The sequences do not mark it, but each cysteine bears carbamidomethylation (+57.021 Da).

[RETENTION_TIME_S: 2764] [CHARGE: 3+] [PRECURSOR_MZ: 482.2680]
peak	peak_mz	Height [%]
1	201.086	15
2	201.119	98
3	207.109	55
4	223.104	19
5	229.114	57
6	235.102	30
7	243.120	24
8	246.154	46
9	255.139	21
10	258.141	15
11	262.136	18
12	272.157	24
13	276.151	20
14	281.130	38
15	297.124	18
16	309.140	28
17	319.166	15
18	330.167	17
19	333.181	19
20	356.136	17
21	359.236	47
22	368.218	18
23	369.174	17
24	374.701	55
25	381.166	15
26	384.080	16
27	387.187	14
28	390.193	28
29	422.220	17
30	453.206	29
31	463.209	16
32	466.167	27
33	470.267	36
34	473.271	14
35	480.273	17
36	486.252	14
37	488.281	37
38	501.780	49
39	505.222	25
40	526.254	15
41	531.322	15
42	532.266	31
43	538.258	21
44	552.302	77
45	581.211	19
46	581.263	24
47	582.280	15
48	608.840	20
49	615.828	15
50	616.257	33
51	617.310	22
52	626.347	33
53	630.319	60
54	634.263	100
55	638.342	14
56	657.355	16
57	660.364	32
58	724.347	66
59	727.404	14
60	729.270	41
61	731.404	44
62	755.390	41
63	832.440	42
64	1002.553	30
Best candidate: LDLTGLTAKQAADK 99%
PTMs: none; Chemical formula: C62H109N17O22; Monoisotopic mass: 1443.7933 Da; Share of listed intensity explained: 30%; Bonds covered: 10 of 13; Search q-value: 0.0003; Protein match: Major capsid protein (gp32, A9J7B7); Species: Pseudomonas phage; Stretches of unproven order: L1-D2, Q10-A11, D13-K14
Labelled peaks: y2 262.136 | y3 333.181 | y5 532.266 | y6 660.364 | y7 731.404 | y8 832.440 | y9++ 473.271 | y10 1002.553 | y10++ 501.780 | y11++ 552.302 | y12++ 608.840 | b2 229.114 | y4-NH3 387.187 | y13-H2O++ 657.355 | a2 201.119 | internal LTG 272.157

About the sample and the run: The biological material was derived from Pseudomonas phage LUZ19. The proteins had been digested by trypsin. Data were collected on impact II.